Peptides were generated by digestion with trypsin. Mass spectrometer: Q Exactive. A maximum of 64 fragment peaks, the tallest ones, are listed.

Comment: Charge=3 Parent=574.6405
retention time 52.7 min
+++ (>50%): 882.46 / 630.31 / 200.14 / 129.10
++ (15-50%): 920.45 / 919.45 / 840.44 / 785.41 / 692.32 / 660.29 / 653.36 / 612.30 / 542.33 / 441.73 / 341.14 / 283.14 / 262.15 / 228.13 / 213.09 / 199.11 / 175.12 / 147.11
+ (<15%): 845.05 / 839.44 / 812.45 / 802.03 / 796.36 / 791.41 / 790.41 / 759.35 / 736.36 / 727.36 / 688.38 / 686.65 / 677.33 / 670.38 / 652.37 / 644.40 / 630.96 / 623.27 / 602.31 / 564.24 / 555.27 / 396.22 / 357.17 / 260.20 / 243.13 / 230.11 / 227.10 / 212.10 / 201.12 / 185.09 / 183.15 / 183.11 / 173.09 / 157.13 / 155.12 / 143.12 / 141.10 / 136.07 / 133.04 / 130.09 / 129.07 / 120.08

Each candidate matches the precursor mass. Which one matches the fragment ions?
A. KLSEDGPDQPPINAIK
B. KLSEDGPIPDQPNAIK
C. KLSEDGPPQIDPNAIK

It's B: KLSEDGPIPDQPNAIK.

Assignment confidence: 0.99
Labelled peaks: 129.10 [y1-H2O], 130.09 [y1-NH3], 147.11 [y1], 260.20 [y2], 283.14 [internal PNA], 341.14 [internal PDQ], 396.22 [internal PNAI], 441.73 [y8^2+], 542.33 [y5], 555.27 [b5-H2O], 602.31 [a6], 612.30 [b6-H2O], 623.27 [internal PDQPNA], 630.31 [b6], 653.36 [y6-NH3], 670.38 [y6], 727.36 [b7], 785.41 [y7], 812.45 [a8], 840.44 [b8], 882.46 [y8]
Probably mixed in: NIELIC(cam)QEK, 2+, precursor 573.79. Ions: 228.13 [b2], 357.17 [b3], 564.24 [y4], 677.33 [y5], 790.41 [y6], 919.45 [y7]